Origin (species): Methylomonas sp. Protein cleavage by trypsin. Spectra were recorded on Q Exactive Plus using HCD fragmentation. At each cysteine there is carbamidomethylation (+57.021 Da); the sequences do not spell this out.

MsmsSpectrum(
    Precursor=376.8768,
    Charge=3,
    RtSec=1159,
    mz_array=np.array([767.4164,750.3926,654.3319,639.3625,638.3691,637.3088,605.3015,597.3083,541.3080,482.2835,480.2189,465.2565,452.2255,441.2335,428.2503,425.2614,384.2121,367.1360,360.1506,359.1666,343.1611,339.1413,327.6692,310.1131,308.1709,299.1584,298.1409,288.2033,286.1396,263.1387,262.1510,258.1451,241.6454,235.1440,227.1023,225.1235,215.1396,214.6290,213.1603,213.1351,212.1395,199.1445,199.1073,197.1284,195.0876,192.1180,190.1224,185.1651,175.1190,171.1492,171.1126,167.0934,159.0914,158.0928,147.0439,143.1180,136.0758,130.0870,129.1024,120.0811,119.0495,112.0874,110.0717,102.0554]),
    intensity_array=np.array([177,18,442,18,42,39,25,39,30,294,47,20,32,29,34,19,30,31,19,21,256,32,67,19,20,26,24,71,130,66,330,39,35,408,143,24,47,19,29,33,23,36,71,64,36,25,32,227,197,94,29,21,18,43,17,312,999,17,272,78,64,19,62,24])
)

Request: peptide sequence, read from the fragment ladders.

The precursor at m/z 376.8768 with charge 3+ has a neutral mass of 1127.609 Da.

y ions read from the C-terminal end; the starting point is water plus a proton (19.018):
y1 175.1190: +156.1012 = R
y2 288.2033: +113.0843 = L/I
y3 425.2614: +137.0581 = H
y4 482.2835: +57.0221 = G
y5 597.3083: +115.0248 = D
y6 654.3319: +57.0236 = G
y7 767.4164: +113.0845 = L/I
The last y ion falls 361.20 short of MH+, which corresponds to a stretch that the mass alone does not identify

From these steps alone: [gap 361.20]LGDGHLR. I and L are not distinguished.

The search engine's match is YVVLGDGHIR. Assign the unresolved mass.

YVV accounts for the 361.20 gap (calc. 361.200).
Whole peptide: calculated 1127.609 Da, measured 1127.609.

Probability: 99%
Assignments:
175.1190: y1 +R
288.2033: y2 +I
425.2614: y3 +H
213.1351: y3 2+
482.2835: y4 +G
241.6454: y4 2+
597.3083: y5 +D
299.1584: y5 2+
654.3319: y6 +G
327.6692: y6 2+
767.4164: y7 +L
384.2121: y7 2+
263.1387: b2 +YV
158.0928: y1-NH3
465.2565: y4-NH3
637.3088: y6-NH3
750.3926: y7-NH3
235.1440: a2
143.1180: int LG-CO
167.0934: int GH-CO
171.1126: int LG
171.1492: int VV-CO
185.1651: int VL-CO
195.0876: int GH
199.1445: int VV
213.1603: int VL
286.1396: int LGD
308.1709: int GHI
310.1131: int DGH
343.1611: int LGDG
367.1360: int GDGH
110.0717: imm. H
112.0874: imm. R-NH3
136.0758: imm. Y